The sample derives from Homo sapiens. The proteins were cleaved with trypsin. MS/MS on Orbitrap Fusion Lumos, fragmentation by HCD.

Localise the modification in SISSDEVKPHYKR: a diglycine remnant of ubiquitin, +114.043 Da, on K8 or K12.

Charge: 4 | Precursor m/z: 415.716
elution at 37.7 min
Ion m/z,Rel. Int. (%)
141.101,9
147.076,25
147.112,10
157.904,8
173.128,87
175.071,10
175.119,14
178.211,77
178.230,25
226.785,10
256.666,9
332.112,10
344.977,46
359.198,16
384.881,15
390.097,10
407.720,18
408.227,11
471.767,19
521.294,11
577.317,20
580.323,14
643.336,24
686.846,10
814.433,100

Looking at y4 2+ at 359.198, y5 2+ at 407.720 and y5 at 814.433, the match is with K12, not with K8. Modified at K12: SISSDEVKPHYK[GG]R.

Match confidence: 99%
Peak annotations: int SS-CO 147.076, a2 173.128, int SS 175.071, y1 175.119, y4 2+ 359.198, y5 2+ 407.720, y6 2+ 471.767, y7 2+ 521.294, y8-NH3 2+ 577.317, y3 580.323, y9 2+ 643.336, y10 2+ 686.846, y5 814.433